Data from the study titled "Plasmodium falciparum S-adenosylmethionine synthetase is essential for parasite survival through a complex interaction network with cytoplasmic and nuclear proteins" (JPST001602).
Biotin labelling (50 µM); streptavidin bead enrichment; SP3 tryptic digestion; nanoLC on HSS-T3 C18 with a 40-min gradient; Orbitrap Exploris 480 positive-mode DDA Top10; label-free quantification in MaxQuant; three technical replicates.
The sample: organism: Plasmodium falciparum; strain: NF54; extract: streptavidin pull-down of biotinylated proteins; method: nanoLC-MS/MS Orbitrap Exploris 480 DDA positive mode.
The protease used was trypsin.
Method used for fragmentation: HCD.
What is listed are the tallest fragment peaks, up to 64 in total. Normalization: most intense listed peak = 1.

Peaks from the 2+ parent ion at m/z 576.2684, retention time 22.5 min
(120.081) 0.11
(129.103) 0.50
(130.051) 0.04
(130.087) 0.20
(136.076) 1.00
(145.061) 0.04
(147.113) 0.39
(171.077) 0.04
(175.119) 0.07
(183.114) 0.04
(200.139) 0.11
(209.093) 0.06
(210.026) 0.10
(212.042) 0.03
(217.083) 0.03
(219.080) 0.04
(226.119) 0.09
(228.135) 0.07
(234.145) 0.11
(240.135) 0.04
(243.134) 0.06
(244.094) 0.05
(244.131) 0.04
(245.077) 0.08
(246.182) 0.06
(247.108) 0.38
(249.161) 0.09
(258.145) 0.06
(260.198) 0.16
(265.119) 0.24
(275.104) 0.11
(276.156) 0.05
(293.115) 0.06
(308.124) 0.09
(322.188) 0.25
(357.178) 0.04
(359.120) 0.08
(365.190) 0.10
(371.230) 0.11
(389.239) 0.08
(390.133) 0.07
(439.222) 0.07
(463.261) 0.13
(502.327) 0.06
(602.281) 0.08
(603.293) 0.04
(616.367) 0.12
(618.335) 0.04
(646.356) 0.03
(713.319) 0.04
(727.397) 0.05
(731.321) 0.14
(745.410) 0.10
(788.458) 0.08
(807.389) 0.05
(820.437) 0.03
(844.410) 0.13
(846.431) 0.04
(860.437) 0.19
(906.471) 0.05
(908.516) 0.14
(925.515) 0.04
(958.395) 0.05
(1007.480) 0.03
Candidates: {"SGYIEYYEK": "confident, 99%"}
Molecular formula: C54H74N10O18; Calculated monoisotopic mass: 1150.5183 Da; Precursor error: +3.5 ppm; Explained intensity: 40%; Stretches of unproven order: S1-G2
Peaks accounted for: immonium Y = 136.076 | y1-18 = 129.103 | y1 = 147.113 | y1-17 = 130.087 | y5 = 731.321 | y6 = 844.410 | b3 = 308.124 | y4 = 602.281 | y3 = 439.222 | y2-18 = 258.145 | y2 = 276.156 | b6 = 713.319 | b2 = 145.061 | y7 = 1007.480